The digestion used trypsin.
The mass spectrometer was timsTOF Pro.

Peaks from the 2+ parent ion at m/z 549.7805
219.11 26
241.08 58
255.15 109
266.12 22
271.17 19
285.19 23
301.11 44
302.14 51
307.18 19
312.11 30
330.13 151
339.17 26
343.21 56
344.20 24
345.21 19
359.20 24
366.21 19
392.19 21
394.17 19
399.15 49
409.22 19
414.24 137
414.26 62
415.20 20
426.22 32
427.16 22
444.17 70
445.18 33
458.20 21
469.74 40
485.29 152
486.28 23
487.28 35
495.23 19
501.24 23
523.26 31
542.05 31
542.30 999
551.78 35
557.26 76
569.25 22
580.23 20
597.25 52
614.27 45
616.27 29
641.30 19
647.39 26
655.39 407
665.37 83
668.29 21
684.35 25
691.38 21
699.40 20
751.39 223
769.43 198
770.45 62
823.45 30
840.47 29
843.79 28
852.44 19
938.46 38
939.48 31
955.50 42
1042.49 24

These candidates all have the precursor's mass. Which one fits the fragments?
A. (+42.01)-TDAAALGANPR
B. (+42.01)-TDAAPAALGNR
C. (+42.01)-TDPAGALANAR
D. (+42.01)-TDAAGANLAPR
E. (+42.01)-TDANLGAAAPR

(+42.01)-TDANLGAAAPR, option E.

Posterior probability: 0.99
Ions assigned:
| m/z | ion |
|---|---|
| 241.08 | b2-H2O |
| 255.15 | y2-NH3 |
| 301.11 | DAN internal |
| 302.14 | a3 |
| 312.11 | b3-H2O |
| 330.13 | b3 |
| 343.21 | y3 |
| 414.24 | y4 |
| 444.17 | b4 |
| 469.74 | y10-NH3^2 |
| 485.29 | y5 |
| 542.30 | y6 |
| 557.26 | b5 |
| 597.25 | b6-NH3 |
| 614.27 | b6 |
| 655.39 | y7 |
| 668.29 | b7-NH3 |
| 769.43 | y8 |
| 823.45 | y9-NH3 |
| 840.47 | y9 |
| 938.46 | y10-NH3 |
| 955.50 | y10 |